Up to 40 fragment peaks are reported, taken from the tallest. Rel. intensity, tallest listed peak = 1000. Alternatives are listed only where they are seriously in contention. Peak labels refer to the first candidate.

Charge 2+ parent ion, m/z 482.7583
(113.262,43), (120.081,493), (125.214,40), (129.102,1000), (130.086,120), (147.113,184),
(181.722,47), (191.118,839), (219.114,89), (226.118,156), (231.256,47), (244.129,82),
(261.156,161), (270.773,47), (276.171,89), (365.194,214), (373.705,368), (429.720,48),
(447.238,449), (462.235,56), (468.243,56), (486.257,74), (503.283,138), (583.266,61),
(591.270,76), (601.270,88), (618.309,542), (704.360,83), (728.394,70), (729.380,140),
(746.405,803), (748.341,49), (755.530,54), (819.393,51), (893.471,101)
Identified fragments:
147.11 → y1 +K
261.16 → y2 +N
503.28 → y4 +EL
618.31 → y5 +D
746.41 → y6 +K
373.71 → y6^2
893.47 → y7 +F
447.24 → y7^2
219.11 → b2 +AF
462.24 → b4 +KD
704.36 → b6 +EL
129.10 → y1-18
130.09 → y1-17
244.13 → y2-17
486.26 → y4-17
728.39 → y6-18
729.38 → y6-17
365.19 → y6-17^2
191.12 → a2
276.17 → int(FK)
120.08 → F immonium
Peptide candidates:
1. AFKDELNK (0.99)
Formula: C43H69N11O14
Mass error: -0.5 ppm
Cleavages seen: 6 of 7
Source protein: HU family DNA-binding protein (CPZ25_009200, A0A4P9C9X5)
Position in protein: 84-91
Taxon: Eubacterium maltosivorans

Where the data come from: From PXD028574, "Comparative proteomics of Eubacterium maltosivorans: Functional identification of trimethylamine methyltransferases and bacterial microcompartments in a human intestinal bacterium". Species: Eubacterium maltosivorans. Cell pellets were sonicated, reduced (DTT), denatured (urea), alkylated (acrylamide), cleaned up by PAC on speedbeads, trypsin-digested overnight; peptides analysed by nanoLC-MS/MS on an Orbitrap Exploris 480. Experimental condition: material: cells; medium: basal medium with 2.5 g/L peptone and 2.5 g/L yeast extract; time: late exponential phase. The peptides result from digestion with trypsin. Mass spectrometer Orbitrap Exploris 480, fragmentation HCD.